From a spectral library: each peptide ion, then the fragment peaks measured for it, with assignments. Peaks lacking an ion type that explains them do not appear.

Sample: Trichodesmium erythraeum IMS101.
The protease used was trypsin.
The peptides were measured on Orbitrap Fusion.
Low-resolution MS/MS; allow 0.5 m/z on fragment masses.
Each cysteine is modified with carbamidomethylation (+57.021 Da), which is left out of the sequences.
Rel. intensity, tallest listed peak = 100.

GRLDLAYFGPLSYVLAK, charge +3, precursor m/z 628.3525
129.07 6 y1-18
136.02 72 Imm-Y
147.05 9 y1
218.13 14 y2
331.20 20 y3
430.30 15 y4
442.13 28 b4
443.15 11 b4 13C
446.15 19 y8(2+)
555.22 30 b5
556.21 14 b5 13C
593.27 16 y5
598.27 18 a6
626.28 99 b6
680.27 42 y6
681.30 24 y6 13C
761.34 61 a7
789.31 100 b7
790.33 56 b7 13C
793.39 27 y7
794.39 15 y7 13C
890.42 29 y8
891.40 17 y8 13C
936.44 12 b8
937.33 9 b8 13C
947.51 37 y9
948.49 18 y9 13C
993.39 28 b9
1094.44 7 y10
Conf.: 0.99

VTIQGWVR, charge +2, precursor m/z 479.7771
173.01 26 a2
175.06 36 y1
183.06 10 b2-18
201.07 29 b2
274.05 7 y2
314.12 12 b3
460.20 13 y3
517.22 80 y4
518.14 27 y4 13C
628.23 42 y5-17
629.22 19 y5-17 13C
645.25 100 y5
646.22 53 y5 13C
741.38 8 y6-17
758.33 92 y6
859.42 37 y7
Conf.: 0.99

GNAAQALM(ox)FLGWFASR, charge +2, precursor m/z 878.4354
172.05 39 b2
243.06 84 b3
313.95 43 b4
333.16 32 y3
425.09 30 b5-17
480.15 100 y4
626.14 45 b7
723.22 32 y6
757.86 31 y13(2+)
983.40 47 y8
984.42 32 y8 13C
1130.47 43 y9
Conf.: 0.99